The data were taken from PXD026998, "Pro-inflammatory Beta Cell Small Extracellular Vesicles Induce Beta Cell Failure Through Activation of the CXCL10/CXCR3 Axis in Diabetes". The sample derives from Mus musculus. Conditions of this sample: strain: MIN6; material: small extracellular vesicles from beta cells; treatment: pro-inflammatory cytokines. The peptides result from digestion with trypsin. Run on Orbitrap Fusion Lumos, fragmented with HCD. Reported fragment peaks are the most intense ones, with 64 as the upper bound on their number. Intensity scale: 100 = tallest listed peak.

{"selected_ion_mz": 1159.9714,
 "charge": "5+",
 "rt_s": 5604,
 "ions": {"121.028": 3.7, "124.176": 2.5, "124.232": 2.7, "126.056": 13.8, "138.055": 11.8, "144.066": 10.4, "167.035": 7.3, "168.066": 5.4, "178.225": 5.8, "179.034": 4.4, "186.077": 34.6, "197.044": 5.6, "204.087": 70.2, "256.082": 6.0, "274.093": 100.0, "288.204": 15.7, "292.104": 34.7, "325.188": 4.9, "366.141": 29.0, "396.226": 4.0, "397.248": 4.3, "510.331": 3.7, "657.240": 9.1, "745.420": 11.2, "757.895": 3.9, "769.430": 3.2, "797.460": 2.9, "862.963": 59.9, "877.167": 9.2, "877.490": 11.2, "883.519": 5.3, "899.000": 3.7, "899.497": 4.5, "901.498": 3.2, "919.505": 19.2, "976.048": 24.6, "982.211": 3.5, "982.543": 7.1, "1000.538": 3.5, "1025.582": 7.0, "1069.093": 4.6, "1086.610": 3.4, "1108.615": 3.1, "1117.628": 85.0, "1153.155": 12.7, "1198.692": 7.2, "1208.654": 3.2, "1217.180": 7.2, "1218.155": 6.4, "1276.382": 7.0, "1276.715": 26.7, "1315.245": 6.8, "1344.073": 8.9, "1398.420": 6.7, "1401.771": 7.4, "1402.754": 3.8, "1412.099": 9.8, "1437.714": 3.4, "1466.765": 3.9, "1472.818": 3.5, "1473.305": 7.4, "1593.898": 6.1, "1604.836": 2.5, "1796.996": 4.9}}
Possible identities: no reliable match
Neutral mass: 5794.821 Da